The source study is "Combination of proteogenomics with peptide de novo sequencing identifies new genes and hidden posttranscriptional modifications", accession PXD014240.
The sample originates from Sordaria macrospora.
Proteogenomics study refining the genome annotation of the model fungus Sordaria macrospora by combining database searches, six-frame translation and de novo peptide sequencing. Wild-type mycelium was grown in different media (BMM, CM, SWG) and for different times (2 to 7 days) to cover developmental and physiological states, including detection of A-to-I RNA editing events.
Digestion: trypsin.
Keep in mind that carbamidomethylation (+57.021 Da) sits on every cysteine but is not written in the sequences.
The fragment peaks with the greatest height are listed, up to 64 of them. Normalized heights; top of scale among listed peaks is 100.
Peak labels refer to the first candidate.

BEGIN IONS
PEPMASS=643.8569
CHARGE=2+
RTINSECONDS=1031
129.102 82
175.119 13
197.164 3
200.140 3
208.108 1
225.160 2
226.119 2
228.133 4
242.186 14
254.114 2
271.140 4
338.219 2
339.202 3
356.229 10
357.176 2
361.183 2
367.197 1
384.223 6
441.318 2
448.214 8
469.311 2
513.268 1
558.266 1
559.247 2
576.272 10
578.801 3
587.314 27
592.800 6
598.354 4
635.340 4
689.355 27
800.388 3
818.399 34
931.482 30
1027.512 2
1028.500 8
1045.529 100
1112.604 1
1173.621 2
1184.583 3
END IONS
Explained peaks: 175.12: y1, 361.18: y3, 448.21: y4, 576.27: y5, 689.36: y6, 818.40: y7, 931.48: y8, 1045.53: y9, 1173.62: y10, 587.31: y10²⁺, 242.19: b2, 356.23: b3, 469.31: b4, 598.35: b5, 558.27: y5-H2O, 559.25: y5-NH3, 800.39: y7-H2O, 1027.51: y9-H2O, 1028.50: y9-NH3, 578.80: y10-NH3²⁺, 225.16: b2-NH3, 338.22: b3-H2O, 339.20: b3-NH3, 441.32: a4, 635.34: prec-NH3²⁺, 200.14: internal NL-CO, 228.13: internal NL, 357.18: internal NLE
Leading candidate: IKNLELQSADR
Match confidence: 0.99
Elemental formula: C54H95N17O19
Mass error: +0.2 ppm
Share of listed intensity explained: 74%
Protein match: DNA topoisomerase I (SMACR_04614, A0A8S8ZYZ8)
Protein positions: 843-853
Species: Sordaria macrospora
Precursor neutral mass: 1285.699 Da